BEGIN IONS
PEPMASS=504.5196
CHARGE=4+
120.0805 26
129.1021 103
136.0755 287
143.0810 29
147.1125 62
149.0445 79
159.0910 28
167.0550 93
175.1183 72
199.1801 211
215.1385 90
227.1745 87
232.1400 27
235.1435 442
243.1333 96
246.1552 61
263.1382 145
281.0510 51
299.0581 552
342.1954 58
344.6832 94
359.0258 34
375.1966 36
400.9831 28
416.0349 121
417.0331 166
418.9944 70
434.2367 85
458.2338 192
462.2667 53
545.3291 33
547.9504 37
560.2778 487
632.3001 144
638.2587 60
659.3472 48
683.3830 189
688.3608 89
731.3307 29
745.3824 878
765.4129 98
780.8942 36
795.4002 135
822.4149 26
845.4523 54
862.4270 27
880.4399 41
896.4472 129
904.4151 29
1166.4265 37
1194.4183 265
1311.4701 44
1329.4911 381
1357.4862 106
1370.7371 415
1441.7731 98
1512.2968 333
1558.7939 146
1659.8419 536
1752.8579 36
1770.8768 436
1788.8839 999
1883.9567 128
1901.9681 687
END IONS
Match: ILETSTRYPSPSPKPEGR
Assignment confidence: confident
Modifications: none
Formula: C88H143N25O29
Mass error: +0.5 ppm
Bond coverage: 9 of 17
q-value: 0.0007
Protein: Programmed cell death protein 1 (Pdcd1, Q02242)
Protein positions: 148-165
Observed mass: 2014.049 Da
Ions assigned: immonium Y (136.0755), y1 (175.1183), a2 (199.1801), int. LE-CO (215.1385), b2 (227.1745), y2 (232.1400), int. LE (243.1333), y6++ (342.1954), y8++ (434.2367), y4 (458.2338), y6 (683.3830), y14 (1558.7939), y15 (1659.8419), y16-H2O (1770.8768), y16 (1788.8839), y17-H2O (1883.9567), y17 (1901.9681)

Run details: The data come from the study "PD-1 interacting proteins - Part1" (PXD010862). organism=Mus musculus. The study identifies proteins interacting with the coinhibitory receptor PD-1 in primary mouse CD4+ effector T cells by affinity purification of endogenously Twin-Strep-tagged PD-1 followed by mass spectrometry. Cells from PD-1-OST knock-in mice and from wild-type control mice were left unstimulated or treated with pervanadate for 2, 5 or 15 min, in three independent biological replicates. Sample details: material: CD4+ effector T cells; extract: Strep-Tactin affinity purification of PD-1 complexes. Proteins were subjected to digestion with trypsin. Spectrometer: Orbitrap Fusion Lumos. The software merged each recognised isotope cluster into one peak at charge 1.